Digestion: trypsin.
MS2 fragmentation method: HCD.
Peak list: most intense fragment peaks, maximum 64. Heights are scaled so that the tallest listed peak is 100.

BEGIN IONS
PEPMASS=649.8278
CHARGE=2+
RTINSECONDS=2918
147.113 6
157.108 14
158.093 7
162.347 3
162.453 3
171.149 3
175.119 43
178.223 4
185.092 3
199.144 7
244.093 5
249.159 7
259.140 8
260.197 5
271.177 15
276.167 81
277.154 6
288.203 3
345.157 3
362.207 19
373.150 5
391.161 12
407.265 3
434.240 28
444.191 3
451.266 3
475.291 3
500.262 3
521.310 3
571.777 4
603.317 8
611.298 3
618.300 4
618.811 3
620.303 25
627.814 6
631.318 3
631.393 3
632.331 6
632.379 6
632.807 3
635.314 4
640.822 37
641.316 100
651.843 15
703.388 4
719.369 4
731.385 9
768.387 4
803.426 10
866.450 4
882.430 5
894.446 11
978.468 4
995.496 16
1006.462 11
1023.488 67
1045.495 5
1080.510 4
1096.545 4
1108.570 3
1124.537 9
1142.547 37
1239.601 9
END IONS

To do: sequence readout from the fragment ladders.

The 2+ precursor ion, m/z 649.8278, has neutral mass 1297.641 Da.

y series (read from the C-terminus; start 19.018, water plus a proton):
y1 175.119: +156.101 = R
y2 276.167: +101.048 = T
y 768.387: +492.220 = unidentified residues
y 882.430: +114.043 = N
y 1045.495: +163.065 = Y
y 1142.547: +97.052 = P
Step from the final y ion to the whole peptide (MH+): 156.10 = R

b series, read from the N-terminus, starting from a proton (1.007):
b 618.300: +617.293 = unidentified residues
b 731.385: +113.085 = L/I
b 894.446: +163.061 = Y
b 1023.488: +129.042 = E
b 1124.537: +101.049 = T
MH+ minus water minus the last b ion: 156.10 = R

Between the cleavages of b 618.300 and y 768.387, by the precursor mass: 87.03 = S

So the match is RPYNSIYETR, and its mass works out to 1297.641 Da. These steps cannot tell L from I.

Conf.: firm
Peak identities: 175.119 -> y1, 276.167 -> y2, 768.387 -> y6, 882.430 -> y7, 1045.495 -> y8, 1142.547 -> y9, 571.777 -> y9^2, 618.300 -> b5, 731.385 -> b6, 894.446 -> b7, 1023.488 -> b8, 1124.537 -> b9, 157.108 -> y1-18, 158.093 -> y1-17, 259.140 -> y2-17, 1006.462 -> b8-17, 703.388 -> a6, 866.450 -> a7, 995.496 -> a8, 1096.545 -> a9, 640.822 -> precursor-18^2, 641.316 -> precursor-17^2, 249.159 -> internal IY-28, 277.154 -> internal IY